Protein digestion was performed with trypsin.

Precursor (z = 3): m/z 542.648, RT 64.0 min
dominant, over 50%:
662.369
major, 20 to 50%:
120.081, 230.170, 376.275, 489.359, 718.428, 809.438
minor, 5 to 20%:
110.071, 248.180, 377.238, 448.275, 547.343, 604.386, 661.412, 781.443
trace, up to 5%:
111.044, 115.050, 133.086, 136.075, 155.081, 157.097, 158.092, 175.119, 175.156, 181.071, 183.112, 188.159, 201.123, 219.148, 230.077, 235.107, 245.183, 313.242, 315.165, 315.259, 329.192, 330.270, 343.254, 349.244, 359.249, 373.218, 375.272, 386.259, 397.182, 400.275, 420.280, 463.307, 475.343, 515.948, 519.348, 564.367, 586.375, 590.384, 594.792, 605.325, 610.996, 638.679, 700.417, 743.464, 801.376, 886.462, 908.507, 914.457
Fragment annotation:
115.050  internal GG
120.081  immonium F
157.097  internal VG
230.077  internal GGD
230.170  intact tag
245.183  y2^2+
349.244  a1
359.249  y1-NH3
376.275  y1
377.238  b1
420.280  a2
448.275  b2
489.359  y2
519.348  a3
547.343  b3
586.375  y3-H2O
604.386  y3
661.412  y4
662.369  b4
700.417  y5-H2O
718.428  y5
781.443  a5
809.438  b5
908.507  b6
Peptide: [TMT6plex]-FAVDFVGGDLK[TMT6plex] (prob. 99%)
Elemental formula: C71[13C]8H122N14[15N]2O20
Calculated mass: 1624.9230 Da
Explained intensity: 79%
Bonds covered: 10 of 10
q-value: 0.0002
Precursor neutral mass: 1624.922 Da
Stretches of unproven order: none